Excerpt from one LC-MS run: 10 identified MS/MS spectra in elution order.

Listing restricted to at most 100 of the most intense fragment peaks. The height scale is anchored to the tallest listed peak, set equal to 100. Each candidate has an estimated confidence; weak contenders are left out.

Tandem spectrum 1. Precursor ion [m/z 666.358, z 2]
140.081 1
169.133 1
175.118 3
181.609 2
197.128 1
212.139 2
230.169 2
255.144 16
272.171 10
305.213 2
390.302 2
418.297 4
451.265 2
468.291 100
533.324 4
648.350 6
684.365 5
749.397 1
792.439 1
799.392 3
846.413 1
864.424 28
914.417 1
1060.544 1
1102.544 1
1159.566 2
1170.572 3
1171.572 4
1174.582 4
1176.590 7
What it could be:
1) (tmtpro)-LDDTDPVPR, confident, 99%
Peaks accounted for:
175.118	y1
272.171	y2
468.291	y4
684.365	y6
799.392	y7
914.417	y8
418.297	b1
533.324	b2
648.350	b3
749.397	b4
864.424	b5
1060.544	b7
255.144	y2-NH3
451.265	y4-NH3
846.413	b5-H2O
390.302	a1
169.133	internal PV-CO
197.128	internal PV
305.213	whole tag

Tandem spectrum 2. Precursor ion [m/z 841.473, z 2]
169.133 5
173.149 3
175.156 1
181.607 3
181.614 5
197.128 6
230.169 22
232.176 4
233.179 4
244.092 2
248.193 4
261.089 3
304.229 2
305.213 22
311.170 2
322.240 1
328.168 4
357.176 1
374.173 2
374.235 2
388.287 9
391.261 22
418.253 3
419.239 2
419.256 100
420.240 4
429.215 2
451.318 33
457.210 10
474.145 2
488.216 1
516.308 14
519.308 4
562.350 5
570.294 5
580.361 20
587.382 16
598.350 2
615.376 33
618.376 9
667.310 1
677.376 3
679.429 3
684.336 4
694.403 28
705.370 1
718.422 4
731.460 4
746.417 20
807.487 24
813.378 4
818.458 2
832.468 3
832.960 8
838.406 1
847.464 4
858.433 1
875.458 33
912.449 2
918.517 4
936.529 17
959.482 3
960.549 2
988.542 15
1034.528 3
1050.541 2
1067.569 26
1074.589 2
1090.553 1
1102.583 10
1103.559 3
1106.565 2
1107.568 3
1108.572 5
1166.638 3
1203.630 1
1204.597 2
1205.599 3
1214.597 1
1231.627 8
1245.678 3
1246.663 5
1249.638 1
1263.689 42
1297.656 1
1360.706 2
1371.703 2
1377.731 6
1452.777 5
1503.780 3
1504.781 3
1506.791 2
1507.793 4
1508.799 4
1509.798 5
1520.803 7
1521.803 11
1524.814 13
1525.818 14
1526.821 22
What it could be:
1) (tmtpro)-NPVMELNEK(tmtpro), confident, 99%
Peaks accounted for:
451.318	y1
580.361	y2
694.403	y3
807.487	y4
936.529	y5
1067.569	y6
1166.638	y7
1263.689	y8
419.256	b1
516.308	b2
615.376	b3
746.417	b4
875.458	b5
988.542	b6
1102.583	b7
1231.627	b8
562.350	y2-H2O
677.376	y3-NH3
918.517	y5-H2O
1050.541	y6-NH3
1245.678	y8-H2O
1246.663	y8-NH3
598.350	b3-NH3
858.433	b5-NH3
1214.597	b8-NH3
391.261	a1
587.382	a3
718.422	a4
847.464	a5
960.549	a6
1074.589	a7
1203.630	a8
832.468	parent-H2O²⁺
832.960	parent-NH3²⁺
169.133	internal PV-CO
197.128	internal PV
244.092	internal NE
261.089	internal ME
328.168	internal PVM
357.176	internal ELN
374.173	internal MEL
457.210	internal PVME
488.216	internal MELN
570.294	internal PVMEL
684.336	internal PVMELN
305.213	whole tag
Apparently also in the isolation window: (tmtpro)-DVVIQDDDVEC(cam)TM(ox)VEK(tmtpro), 3+, precursor 840.42. Ions: b2 519.308, b3 618.376, y3 679.429, b4 731.460, b8 1204.597

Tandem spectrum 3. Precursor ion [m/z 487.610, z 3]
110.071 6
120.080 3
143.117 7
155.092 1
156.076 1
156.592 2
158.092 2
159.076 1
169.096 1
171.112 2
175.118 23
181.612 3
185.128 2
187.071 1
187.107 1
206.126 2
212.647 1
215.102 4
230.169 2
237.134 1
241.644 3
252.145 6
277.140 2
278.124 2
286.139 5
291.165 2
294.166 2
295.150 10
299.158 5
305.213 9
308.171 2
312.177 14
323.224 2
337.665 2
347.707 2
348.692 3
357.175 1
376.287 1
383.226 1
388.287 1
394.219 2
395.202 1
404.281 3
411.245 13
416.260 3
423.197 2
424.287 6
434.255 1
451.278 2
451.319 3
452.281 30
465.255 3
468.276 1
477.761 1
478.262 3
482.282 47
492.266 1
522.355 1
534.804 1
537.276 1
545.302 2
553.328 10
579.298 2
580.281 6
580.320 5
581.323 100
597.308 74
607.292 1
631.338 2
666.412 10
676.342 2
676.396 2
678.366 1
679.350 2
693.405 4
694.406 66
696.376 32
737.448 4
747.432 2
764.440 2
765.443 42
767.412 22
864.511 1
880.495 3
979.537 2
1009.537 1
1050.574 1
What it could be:
1) (tmtpro)-FELAVDAVHR, confident, 99%
Peaks accounted for:
175.118	y1
312.177	y2
156.592	y2²⁺
411.245	y3
206.126	y3²⁺
482.282	y4
241.644	y4²⁺
597.308	y5
299.158	y5²⁺
696.376	y6
348.692	y6²⁺
767.412	y7
880.495	y8
1009.537	y9
452.281	b1
581.323	b2
694.406	b3
765.443	b4
864.511	b5
979.537	b6
1050.574	b7
158.092	y1-NH3
294.166	y2-H2O
295.150	y2-NH3
394.219	y3-NH3
465.255	y4-NH3
579.298	y5-H2O
580.281	y5-NH3
678.366	y6-H2O
679.350	y6-NH3
676.396	b3-H2O
747.432	b4-H2O
424.287	a1
553.328	a2
666.412	a3
737.448	a4
143.117	internal AV-CO
159.076	internal DA-CO
171.112	internal AV
185.128	internal LA
187.071	internal DA
187.107	internal VD-CO
215.102	internal VD
237.134	internal VH
286.139	internal AVD
308.171	internal AVH
357.175	internal AVDA
423.197	internal DAVH
110.071	imm(H)
120.080	imm(F)
305.213	whole tag

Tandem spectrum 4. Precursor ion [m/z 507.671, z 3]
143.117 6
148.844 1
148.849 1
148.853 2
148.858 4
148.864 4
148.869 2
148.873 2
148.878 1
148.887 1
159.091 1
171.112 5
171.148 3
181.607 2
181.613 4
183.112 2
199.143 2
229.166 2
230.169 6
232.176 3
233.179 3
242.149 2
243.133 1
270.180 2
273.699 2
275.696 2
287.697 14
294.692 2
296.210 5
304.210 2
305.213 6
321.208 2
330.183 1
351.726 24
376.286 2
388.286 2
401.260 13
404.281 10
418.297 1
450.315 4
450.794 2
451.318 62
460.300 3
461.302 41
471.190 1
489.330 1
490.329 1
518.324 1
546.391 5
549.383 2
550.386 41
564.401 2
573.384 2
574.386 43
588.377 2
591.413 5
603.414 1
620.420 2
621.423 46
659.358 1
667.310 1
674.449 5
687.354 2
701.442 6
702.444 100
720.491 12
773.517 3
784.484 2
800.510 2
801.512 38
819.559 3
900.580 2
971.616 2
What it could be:
1) (tmtpro)-VGLQVVAVK(tmtpro), confident, 99%
Peaks accounted for:
451.318	y1
550.386	y2
275.696	y2²⁺
621.423	y3
720.491	y4
819.559	y5
404.281	b1
461.302	b2
574.386	b3
702.444	b4
801.512	b5
900.580	b6
971.616	b7
603.414	y3-H2O
784.484	b5-NH3
376.286	a1
546.391	a3
674.449	a4
773.517	a5
143.117	internal GL-CO
171.112	internal GL
171.148	internal VV-CO
199.143	internal VV
242.149	internal LQ
270.180	internal VVA
305.213	whole tag

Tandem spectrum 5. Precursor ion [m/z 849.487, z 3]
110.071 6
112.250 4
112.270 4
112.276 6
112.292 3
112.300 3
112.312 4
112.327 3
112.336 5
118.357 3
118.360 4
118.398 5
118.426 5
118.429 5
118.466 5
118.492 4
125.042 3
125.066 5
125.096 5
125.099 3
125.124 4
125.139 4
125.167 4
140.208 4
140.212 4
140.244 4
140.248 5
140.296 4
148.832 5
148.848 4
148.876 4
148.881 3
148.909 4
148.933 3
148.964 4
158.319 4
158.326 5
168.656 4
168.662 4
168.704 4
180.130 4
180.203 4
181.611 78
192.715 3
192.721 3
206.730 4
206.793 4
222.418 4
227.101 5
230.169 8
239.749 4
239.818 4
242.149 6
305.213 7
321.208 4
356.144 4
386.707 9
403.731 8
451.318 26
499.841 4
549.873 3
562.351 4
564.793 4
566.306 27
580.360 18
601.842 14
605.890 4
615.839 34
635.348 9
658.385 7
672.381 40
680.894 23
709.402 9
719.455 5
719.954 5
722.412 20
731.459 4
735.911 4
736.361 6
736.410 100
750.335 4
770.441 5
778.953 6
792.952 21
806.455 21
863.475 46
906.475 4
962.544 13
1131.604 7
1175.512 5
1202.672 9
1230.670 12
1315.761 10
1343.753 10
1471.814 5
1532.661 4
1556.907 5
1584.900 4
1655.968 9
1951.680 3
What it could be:
1) (tmtpro)-RELAENGGVLQLVGPEEK(tmtpro), confident, 99%
Peaks accounted for:
451.318	y1
580.360	y2
709.402	y3
806.455	y4
403.731	y4²⁺
863.475	y5
962.544	y6
1131.604	b8
566.306	b8²⁺
1230.670	b9
615.839	b9²⁺
1343.753	b10
672.381	b10²⁺
1471.814	b11
736.410	b11²⁺
1584.900	b12
792.952	b12²⁺
562.351	y2-H2O
1202.672	a9
1315.761	a10
1556.907	a12
227.101	internal PE
242.149	internal LQ
356.144	internal PEE
305.213	whole tag

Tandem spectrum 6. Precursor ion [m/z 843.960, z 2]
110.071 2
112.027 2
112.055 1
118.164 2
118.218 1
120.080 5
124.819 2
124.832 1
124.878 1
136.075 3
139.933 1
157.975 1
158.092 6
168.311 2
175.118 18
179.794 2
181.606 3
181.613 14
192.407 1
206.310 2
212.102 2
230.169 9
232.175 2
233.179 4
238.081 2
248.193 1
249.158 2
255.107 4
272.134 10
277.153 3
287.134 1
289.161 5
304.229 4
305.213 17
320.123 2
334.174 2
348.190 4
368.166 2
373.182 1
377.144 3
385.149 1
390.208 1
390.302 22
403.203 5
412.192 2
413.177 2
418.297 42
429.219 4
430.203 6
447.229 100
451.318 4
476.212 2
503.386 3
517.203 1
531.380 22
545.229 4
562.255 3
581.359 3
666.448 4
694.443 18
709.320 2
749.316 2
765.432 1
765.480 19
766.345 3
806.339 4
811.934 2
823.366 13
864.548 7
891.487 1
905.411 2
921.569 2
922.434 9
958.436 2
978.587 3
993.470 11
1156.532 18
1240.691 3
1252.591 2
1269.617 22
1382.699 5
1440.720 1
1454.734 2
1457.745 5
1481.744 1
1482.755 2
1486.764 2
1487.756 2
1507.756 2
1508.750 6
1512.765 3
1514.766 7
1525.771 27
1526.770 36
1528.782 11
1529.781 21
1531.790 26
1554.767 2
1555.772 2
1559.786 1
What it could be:
1) (tmtpro)-LLYAVGGFDGTNR, confident, 99%
Peaks accounted for:
175.118	y1
289.161	y2
390.208	y3
447.229	y4
562.255	y5
709.320	y6
766.345	y7
823.366	y8
922.434	y9
993.470	y10
1156.532	y11
1269.617	y12
418.297	b1
531.380	b2
694.443	b3
765.480	b4
864.548	b5
921.569	b6
978.587	b7
1240.691	b9
158.092	y1-NH3
272.134	y2-NH3
373.182	y3-NH3
429.219	y4-H2O
430.203	y4-NH3
545.229	y5-NH3
749.316	y7-NH3
806.339	y8-NH3
905.411	y9-NH3
1252.591	y12-NH3
390.302	a1
503.386	a2
666.448	a3
249.158	internal LY-CO
277.153	internal LY
320.123	internal GFD
334.174	internal YAV
348.190	internal LYA
377.144	internal GGFD
120.080	imm(F)
136.075	imm(Y)
305.213	whole tag

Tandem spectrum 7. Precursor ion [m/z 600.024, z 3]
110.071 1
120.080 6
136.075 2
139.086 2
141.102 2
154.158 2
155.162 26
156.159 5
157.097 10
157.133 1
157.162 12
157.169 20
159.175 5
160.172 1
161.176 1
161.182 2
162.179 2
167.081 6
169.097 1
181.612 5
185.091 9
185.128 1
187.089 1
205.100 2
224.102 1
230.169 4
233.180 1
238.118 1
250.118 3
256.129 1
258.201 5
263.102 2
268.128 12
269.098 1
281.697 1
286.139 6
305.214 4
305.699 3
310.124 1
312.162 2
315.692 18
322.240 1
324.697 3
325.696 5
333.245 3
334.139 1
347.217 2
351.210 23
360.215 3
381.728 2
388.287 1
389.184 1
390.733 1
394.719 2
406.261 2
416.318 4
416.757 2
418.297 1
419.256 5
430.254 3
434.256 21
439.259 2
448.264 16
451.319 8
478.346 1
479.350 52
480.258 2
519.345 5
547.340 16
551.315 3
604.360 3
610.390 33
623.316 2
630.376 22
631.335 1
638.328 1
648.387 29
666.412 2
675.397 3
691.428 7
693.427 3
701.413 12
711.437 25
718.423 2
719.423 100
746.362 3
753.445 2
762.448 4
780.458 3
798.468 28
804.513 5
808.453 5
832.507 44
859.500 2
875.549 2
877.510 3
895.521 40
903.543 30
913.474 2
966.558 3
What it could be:
1) (tmtpro)-EITALAPSIM(ox)K(tmtpro), confident, 99%
Peaks accounted for:
451.319	y1
711.437	y3
798.468	y4
895.521	y5
448.264	y5²⁺
966.558	y6
434.256	b1
547.340	b2
648.387	b3
719.423	b4
832.507	b5
903.543	b6
693.427	y3-H2O
780.458	y4-H2O
390.733	y4-H2O²⁺
877.510	y5-H2O
439.259	y5-H2O²⁺
630.376	b3-H2O
701.413	b4-H2O
406.261	a1
519.345	a2
691.428	a4
804.513	a5
875.549	a6
141.102	internal AP-CO
157.097	internal PS-CO
157.133	internal AL-CO
167.081	internal PS-H2O
169.097	internal AP
185.091	internal PS
185.128	internal AL
238.118	internal APS-H2O
256.129	internal APS
305.214	whole tag

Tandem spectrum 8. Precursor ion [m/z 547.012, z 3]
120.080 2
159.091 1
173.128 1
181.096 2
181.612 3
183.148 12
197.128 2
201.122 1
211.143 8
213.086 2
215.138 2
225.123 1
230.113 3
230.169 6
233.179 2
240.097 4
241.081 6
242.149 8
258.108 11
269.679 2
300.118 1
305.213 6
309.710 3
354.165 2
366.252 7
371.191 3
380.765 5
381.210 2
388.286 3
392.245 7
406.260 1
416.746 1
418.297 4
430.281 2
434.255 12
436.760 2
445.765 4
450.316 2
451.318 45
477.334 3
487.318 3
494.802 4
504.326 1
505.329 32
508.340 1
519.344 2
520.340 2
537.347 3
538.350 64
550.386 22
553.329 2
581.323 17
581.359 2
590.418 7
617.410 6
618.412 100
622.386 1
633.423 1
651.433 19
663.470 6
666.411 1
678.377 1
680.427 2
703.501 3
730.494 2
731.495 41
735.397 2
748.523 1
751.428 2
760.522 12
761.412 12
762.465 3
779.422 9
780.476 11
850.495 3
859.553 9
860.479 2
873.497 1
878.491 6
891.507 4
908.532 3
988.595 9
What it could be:
1) (tmtpro)-SLLIQELSK(tmtpro), confident, 99%
Peaks accounted for:
451.318	y1
538.350	y2
269.679	y2²⁺
651.433	y3
780.476	y4
908.532	y5
392.245	b1
505.329	b2
618.412	b3
731.495	b4
859.553	b5
988.595	b6
520.340	y2-H2O
633.423	y3-H2O
762.465	y4-H2O
891.507	y5-NH3
445.765	y5-H2O²⁺
487.318	b2-H2O
477.334	a2
590.418	a3
703.501	a4
173.128	internal LS-CO
201.122	internal LS
230.113	internal QE-CO
240.097	internal QE-H2O
242.149	internal IQ
258.108	internal QE
371.191	internal IQE
305.213	whole tag
Apparently also in the isolation window: (tmtpro)-EFPTVPLVK(tmtpro), 3+, precursor 546.67. Ions: y2 550.386, b2 581.323, y3 663.470, b3 678.377, y4 760.522, b4 779.422, b5 878.491

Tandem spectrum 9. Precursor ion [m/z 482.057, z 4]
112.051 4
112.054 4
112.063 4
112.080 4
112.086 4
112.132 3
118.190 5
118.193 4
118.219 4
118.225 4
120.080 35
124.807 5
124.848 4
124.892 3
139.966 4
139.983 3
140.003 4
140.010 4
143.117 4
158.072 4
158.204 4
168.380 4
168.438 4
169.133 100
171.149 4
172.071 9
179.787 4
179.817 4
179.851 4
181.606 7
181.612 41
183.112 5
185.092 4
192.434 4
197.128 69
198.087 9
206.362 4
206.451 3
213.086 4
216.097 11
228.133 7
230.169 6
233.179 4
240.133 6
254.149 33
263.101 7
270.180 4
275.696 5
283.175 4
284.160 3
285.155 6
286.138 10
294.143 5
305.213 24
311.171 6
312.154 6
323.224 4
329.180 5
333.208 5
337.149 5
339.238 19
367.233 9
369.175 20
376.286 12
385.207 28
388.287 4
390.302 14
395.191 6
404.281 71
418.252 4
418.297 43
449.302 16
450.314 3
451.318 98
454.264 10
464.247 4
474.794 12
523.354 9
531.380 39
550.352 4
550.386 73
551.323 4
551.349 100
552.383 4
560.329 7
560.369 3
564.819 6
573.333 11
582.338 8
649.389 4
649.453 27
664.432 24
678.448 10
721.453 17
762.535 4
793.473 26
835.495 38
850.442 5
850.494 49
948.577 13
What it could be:
1) (tmtpro)-VFIGNLNTLVVK(tmtpro), confident, 99%
Peaks accounted for:
451.318	y1
550.386	y2
275.696	y2²⁺
649.453	y3
762.535	y4
404.281	b1
551.349	b2
664.432	b3
721.453	b4
835.495	b5
948.577	b6
376.286	a1
523.354	a2
285.155	internal IGN
311.171	internal LNT-H2O
329.180	internal LNT
120.080	imm(F)
305.213	whole tag

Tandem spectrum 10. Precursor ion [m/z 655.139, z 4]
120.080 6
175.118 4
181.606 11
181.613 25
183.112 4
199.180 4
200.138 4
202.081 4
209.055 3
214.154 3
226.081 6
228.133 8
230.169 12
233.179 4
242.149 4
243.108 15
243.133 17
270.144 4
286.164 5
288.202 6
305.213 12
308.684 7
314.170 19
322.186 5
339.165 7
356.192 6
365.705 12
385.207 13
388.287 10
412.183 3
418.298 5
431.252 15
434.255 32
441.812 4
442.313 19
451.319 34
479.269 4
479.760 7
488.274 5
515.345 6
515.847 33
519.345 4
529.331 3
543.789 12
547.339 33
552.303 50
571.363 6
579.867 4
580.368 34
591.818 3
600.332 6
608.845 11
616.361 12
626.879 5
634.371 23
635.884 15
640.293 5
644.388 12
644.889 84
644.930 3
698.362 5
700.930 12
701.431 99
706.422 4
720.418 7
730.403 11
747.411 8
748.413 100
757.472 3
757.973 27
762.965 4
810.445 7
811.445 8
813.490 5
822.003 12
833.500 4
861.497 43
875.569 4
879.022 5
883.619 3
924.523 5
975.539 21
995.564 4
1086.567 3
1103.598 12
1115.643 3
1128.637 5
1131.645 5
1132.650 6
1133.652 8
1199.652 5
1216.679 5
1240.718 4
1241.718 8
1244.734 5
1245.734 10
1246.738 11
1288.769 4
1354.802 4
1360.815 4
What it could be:
1) (tmtpro)-EISNLNQLIEEFK(tmtpro)K(tmtpro), confident, 99%
Peaks accounted for:
451.319	y1
883.619	y2
442.313	y2²⁺
515.847	y3²⁺
580.368	y4²⁺
1288.769	y5
644.889	y5²⁺
701.431	y6²⁺
757.973	y7²⁺
822.003	y8²⁺
879.022	y9²⁺
434.255	b1
547.339	b2
634.371	b3
748.413	b4
861.497	b5
975.539	b6
1103.598	b7
1216.679	b8
571.363	y4-H2O²⁺
635.884	y5-H2O²⁺
813.490	y8-NH3²⁺
529.331	b2-H2O
616.361	b3-H2O
730.403	b4-H2O
1086.567	b7-NH3
1199.652	b8-NH3
519.345	a2
720.418	a4
833.500	a5
200.138	internal NL-CO
202.081	internal SN
214.154	internal QL-CO
228.133	internal NL
242.149	internal QL
243.108	internal NQ
243.133	internal IE
356.192	internal LNQ
120.080	imm(F)
305.213	whole tag

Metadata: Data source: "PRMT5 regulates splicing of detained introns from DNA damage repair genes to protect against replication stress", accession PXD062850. Sample species: Homo sapiens. Conditions of this sample: material: Merkel cell carcinoma cells. Proteins were subjected to digestion with trypsin. Recorded with HCD fragmentation (instrument: Orbitrap Eclipse).